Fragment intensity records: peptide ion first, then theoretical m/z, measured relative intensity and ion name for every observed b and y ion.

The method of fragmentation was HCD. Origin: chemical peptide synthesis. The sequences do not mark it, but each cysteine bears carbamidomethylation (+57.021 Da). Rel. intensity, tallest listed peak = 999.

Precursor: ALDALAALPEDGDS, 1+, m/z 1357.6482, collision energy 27
185.128: 20 [b2] | 300.155: 60 [b3] | 371.193: 150 [b4] | 393.125: 20 [y4] | 484.277: 130 [b5] | 555.314: 360 [b6] | 619.221: 999 [y6] | 626.351: 869 [b7] | 732.305: 230 [y7] | 739.435: 160 [b8]
803.342: 20 [y8] | 874.379: 20 [y9]

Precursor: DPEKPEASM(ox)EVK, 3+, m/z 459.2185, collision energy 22
147.113: 109 [y1] | 213.087: 182 [b2] | 246.181: 182 [y2] | 305.149: 127 [y5²⁺] | 340.668: 91 [y6²⁺] | 342.130: 73 [b3] | 348.664: 55 [b6²⁺] | 384.182: 73 [b7²⁺] | 453.715: 164 [y8²⁺] | 470.225: 36 [b4]
517.763: 236 [y9²⁺] | 522.259: 127 [y4] | 565.737: 73 [b10²⁺] | 582.284: 999 [y10²⁺] | 609.291: 273 [y5] | 630.811: 327 [y11²⁺] | 680.328: 109 [y6] | 767.357: 36 [b7] | 809.371: 36 [y7] | 906.424: 200 [y8]

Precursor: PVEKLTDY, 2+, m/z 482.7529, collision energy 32
182.081: 999 [y1] | 197.128: 659 [b2] | 284.179: 20 [b5²⁺] | 297.108: 599 [y2] | 320.171: 20 [y5²⁺] | 326.171: 350 [b3] | 334.703: 110 [b6²⁺] | 392.216: 450 [b7²⁺] | 398.156: 150 [y3] | 454.266: 450 [b4]
511.240: 150 [y4] | 567.350: 260 [b5] | 639.335: 380 [y5] | 668.398: 200 [b6] | 768.377: 909 [y6] | 783.425: 170 [b7] | 867.446: 619 [y7]

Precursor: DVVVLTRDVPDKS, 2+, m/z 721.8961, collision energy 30
215.103: 679 [b2] | 234.145: 339 [y2] | 314.171: 792 [b3] | 413.239: 207 [b4] | 446.225: 829 [y4] | 545.293: 226 [y5] | 565.314: 132 [y10²⁺] | 614.848: 264 [y11²⁺] | 783.472: 94 [b7] | 898.499: 339 [b8]
917.469: 226 [y8] | 997.568: 999 [b9] | 1030.553: 320 [y9] | 1129.621: 396 [y10] | 1209.647: 302 [b11] | 1228.690: 113 [y11]

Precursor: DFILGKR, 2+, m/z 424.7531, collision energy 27
175.119: 90 [y1] | 237.163: 20 [y4²⁺] | 263.103: 579 [b2] | 293.705: 240 [y5²⁺] | 303.214: 20 [y2] | 360.235: 500 [y3] | 367.240: 180 [y6²⁺] | 376.187: 200 [b3] | 473.319: 999 [y4] | 489.271: 10 [b4]
586.404: 659 [y5]

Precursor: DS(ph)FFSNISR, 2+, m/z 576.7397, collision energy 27
175.119: 40 [y1] | 262.151: 150 [y2] | 283.033: 40 [b2] | 362.193: 40 [y6²⁺] | 375.235: 70 [y3] | 430.101: 20 [b3] | 489.278: 140 [y4] | 576.310: 999 [y5] | 723.378: 759 [y6] | 870.447: 70 [y7]

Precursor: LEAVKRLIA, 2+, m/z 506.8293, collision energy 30
203.139: 70 [y2] | 243.134: 769 [b2] | 314.171: 380 [b3] | 350.247: 100 [y6²⁺] | 385.766: 999 [y7²⁺] | 405.763: 130 [b7²⁺] | 413.239: 50 [b4] | 450.287: 679 [y8²⁺] | 462.305: 280 [b8²⁺] | 472.324: 140 [y4]
600.419: 509 [y5] | 697.436: 60 [b6] | 699.488: 310 [y6] | 770.525: 989 [y7] | 810.520: 60 [b7] | 899.567: 200 [y8]